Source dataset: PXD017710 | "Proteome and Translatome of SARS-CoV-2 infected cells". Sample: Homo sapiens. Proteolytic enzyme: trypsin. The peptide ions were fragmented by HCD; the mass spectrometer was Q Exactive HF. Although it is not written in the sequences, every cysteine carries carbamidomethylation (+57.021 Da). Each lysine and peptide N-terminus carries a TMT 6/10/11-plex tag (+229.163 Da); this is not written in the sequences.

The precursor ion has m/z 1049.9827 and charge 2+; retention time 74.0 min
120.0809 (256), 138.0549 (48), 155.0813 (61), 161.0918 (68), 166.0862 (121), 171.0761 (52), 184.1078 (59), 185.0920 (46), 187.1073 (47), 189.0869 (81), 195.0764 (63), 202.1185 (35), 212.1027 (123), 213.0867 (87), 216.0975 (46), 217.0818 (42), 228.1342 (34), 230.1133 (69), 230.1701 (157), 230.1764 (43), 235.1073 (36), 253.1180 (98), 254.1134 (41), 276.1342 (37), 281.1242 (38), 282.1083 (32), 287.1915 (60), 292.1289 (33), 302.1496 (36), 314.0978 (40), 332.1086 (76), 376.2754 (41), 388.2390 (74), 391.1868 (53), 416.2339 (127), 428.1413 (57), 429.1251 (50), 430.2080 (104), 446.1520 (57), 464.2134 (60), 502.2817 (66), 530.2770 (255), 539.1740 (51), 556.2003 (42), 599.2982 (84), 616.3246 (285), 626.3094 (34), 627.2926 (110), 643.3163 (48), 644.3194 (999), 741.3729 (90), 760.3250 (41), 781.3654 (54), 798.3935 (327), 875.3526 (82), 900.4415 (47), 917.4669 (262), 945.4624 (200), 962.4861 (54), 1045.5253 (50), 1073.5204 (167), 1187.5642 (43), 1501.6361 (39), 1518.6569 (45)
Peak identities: 166.0862: y1; 253.1180: y2; 287.1915: b1; 416.2339: b2; 530.2770: b3; 644.3194: b4; 741.3729: b5; 798.3935: b6; 945.4624: b7; 1073.5204: b8; 1187.5642: b9; 1518.6569: b12; 235.1073: y2-H2O; 464.2134: y4-H2O; 626.3094: b4-H2O; 627.2926: b4-NH3; 781.3654: b6-NH3; 1501.6361: b12-NH3; 388.2390: a2; 502.2817: a3; 616.3246: a4; 917.4669: a7; 1045.5253: a8; 155.0813: internal-PG; 161.0918: internal-TS-CO; 171.0761: internal-TS-H2O; 184.1078: internal-NP-CO; 189.0869: internal-TS; 202.1185: internal-QT-CO; 212.1027: internal-NP; 216.0975: internal-NT; 217.0818: internal-TD; 228.1342: internal-VQ; 230.1133: internal-QT; 276.1342: internal-FQ; 302.1496: internal-PGF; 314.0978: internal-TDD-H2O; 332.1086: internal-TDD; 430.2080: internal-PGFQ; 446.1520: internal-NTDD; 120.0809: imm(F); 230.1701: whole tag
Leading candidate: GENNPGFQNTDDVQTSF (99%)
Molecular formula: C86[13C]4H132N23[15N]O34 | Error: +3.2 ppm | Intensity explained: 82% | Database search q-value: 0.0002 | Protein match: Angiotensin-converting enzyme 2 (ACE2, Q9BYF1) | Location: 789-805 | Organism: Homo sapiens | Residues whose order the peaks leave open: T10-D12, V13-T15